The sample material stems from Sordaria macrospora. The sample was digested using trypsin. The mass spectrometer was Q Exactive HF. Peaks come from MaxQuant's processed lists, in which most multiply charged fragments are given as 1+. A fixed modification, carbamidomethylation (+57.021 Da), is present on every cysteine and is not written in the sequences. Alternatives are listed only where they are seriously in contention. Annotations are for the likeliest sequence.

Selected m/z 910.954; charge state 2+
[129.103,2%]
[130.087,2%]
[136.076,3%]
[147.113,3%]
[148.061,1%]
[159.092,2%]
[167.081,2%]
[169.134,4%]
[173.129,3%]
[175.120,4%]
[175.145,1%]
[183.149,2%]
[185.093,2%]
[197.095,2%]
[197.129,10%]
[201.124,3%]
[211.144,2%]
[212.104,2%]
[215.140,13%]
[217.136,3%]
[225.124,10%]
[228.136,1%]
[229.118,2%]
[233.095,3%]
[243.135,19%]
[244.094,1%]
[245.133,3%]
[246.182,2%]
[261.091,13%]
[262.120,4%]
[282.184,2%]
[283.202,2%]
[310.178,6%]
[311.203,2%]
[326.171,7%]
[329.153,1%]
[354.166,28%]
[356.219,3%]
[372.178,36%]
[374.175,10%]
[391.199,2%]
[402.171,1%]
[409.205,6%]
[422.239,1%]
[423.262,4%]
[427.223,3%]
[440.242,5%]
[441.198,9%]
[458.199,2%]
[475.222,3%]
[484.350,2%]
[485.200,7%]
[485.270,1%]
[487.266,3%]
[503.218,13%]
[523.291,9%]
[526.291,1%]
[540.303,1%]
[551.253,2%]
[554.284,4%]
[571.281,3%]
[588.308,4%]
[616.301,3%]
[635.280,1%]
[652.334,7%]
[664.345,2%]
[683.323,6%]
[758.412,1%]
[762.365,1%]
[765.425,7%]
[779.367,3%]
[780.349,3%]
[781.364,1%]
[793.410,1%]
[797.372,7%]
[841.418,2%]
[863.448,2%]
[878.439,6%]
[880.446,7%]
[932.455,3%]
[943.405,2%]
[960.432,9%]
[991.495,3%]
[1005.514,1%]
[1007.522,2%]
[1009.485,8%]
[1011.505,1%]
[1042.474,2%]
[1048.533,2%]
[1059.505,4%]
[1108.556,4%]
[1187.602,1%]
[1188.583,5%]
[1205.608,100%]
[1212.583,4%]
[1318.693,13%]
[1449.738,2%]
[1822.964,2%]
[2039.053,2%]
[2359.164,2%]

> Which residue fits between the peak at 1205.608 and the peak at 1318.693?
The distance between the peaks is 113.085, which fits the residue mass of leucine or isoleucine (L/I), 113.084.

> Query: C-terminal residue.
Lysine, K.

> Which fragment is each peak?
y1+ +K (147.113), y2+ +V (246.182), y4+ +NY (523.291), y5+ +E (652.334), y7+ +DI (880.446), y8+ +E (1009.485), y9+ +V (1108.556), y10+ +P (1205.608), y11+ +L (1318.693), y12+ +M (1449.738), b2+ +EL (243.135), b3+ +E (372.178), b4+ +M (503.218), b5+ +L (616.301), y1-H2O+ (129.103), y1-NH3+ (130.087), y10-H2O+ (1187.602), y10-NH3+ (1188.583), b2-H2O+ (225.124), b3-H2O+ (354.166), a2+ (215.140), a4+ (475.222), a5+ (588.308), internal-PV-CO (169.134), internal-LP-CO (183.149), internal-PV (197.129), internal-VE-CO (201.124), internal-LP (211.144), internal-ML-CO (217.136), internal-VE (229.118), internal-EM-CO (233.095), internal-EN (244.094), internal-ML (245.133), internal-EM (261.091), internal-PVE (326.171), internal-LEM (374.175), internal-PVED (441.198), internal-PVEDI (554.284), internal-PVEDIE (683.323), Y immonium (136.076)

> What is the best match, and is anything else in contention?
ELEMLPVEDIENYVK
Posterior probability: 99%

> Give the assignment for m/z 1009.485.
The ion observed at m/z 1009.485 is y8+. It represents the last 8 residues (EDIENYVK), charge 1+.

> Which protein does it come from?
Proteasome component PRE6 (SMACR_02203, A0A8S8ZSW6), residues 166 to 180.

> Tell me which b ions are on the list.
b2, b3, b4 and b5.